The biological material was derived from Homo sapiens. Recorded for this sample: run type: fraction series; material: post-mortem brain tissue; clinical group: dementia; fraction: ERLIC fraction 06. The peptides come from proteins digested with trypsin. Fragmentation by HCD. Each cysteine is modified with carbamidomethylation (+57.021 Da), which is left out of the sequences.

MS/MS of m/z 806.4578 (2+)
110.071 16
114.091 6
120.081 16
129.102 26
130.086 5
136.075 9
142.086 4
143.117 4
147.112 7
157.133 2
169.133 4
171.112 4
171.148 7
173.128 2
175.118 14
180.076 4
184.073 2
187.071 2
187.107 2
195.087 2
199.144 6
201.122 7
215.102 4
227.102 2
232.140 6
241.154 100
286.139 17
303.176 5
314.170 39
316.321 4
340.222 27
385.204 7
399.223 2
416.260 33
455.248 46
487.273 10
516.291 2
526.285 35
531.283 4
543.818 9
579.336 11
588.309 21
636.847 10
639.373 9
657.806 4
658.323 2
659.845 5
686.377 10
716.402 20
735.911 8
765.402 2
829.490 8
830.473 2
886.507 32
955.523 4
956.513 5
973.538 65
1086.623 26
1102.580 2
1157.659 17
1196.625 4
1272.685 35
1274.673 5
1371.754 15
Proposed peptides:
1. [+42.0106]-VVVDALSGLKGDLAGR - 99%
PTMs: acetylation on the N-terminus | Monoisotopic mass: 1610.8992 Da | From protein: Creatine kinase U-type, mitochondrial (CKMT1A, P12532) | Observed mass: 1610.901 Da | Residues the ladder does not order: none
Annotation: b2 = 241.154, y10 = 973.538, b4 = 455.248, internal VVD = 314.170, y13 = 1272.685, b5 = 526.285, y4 = 416.260, y9 = 886.507, b3 = 340.222, y11 = 1086.623, y6 = 588.309, y7 = 716.402, internal VDA = 286.139, y12 = 1157.659, y14 = 1371.754, y1 = 175.118, y12^2+ = 579.336, y10^2+ = 487.273, y14^2+ = 686.377, y13^2+ = 636.847, b6 = 639.373, y11^2+ = 543.818, y15^2+ = 735.911, y8 = 829.490, internal VV-CO = 171.148, internal LS = 201.122, internal VVDA = 385.204, y2 = 232.140, a1 = 114.091, internal VV = 199.144, y3 = 303.176, y10-NH3 = 956.513, internal VD = 215.102, internal GL-CO = 143.117, y5 = 531.283, internal GL = 171.112, y10-H2O = 955.523, b1 = 142.086, internal VDAL = 399.223, internal VD-CO = 187.107, internal LS-CO = 173.128, internal DA = 187.071